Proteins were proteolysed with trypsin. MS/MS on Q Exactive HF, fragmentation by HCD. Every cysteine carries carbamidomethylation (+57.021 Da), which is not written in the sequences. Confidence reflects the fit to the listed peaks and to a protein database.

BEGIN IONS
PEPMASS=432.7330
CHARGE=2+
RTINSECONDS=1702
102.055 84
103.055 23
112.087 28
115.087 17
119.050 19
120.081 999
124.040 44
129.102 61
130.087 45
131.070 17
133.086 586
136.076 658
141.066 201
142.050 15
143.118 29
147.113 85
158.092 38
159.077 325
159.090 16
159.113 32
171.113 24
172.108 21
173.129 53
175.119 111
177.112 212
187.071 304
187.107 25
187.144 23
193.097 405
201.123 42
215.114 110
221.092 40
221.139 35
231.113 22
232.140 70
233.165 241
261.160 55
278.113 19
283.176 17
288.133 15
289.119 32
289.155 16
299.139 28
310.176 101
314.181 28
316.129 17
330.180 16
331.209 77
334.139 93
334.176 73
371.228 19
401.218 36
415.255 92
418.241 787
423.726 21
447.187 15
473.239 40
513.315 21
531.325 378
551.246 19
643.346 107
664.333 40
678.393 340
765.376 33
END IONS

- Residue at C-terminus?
  Arginine, symbol R.

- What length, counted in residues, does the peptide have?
  8 residues.

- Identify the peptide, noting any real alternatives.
  GEFISVGR, 99%

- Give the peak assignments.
  102.055 → imm(E)
112.087 → imm(R-17)
120.081 → imm(F)
158.092 → y1-17
159.077 → a2
159.113 → SV-28 internal
173.129 → IS-28 internal
175.119 → y1
187.071 → b2
187.107 → SV internal
201.123 → IS internal
215.114 → y2-17
232.140 → y2
233.165 → FI-28 internal
261.160 → FI internal
314.181 → y3-17
316.129 → b3-18
331.209 → y3
334.139 → b3
401.218 → y4-17
418.241 → y4
423.726 → prec-18(2+)
513.315 → y5-18
531.325 → y5
678.393 → y6

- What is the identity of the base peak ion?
  Ion: imm(F). m/z: 120.081. Corresponds to the immonium ion of phenylalanine.

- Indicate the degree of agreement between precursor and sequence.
  The mass error is +1.5 ppm, as the calculated m/z is 432.7323.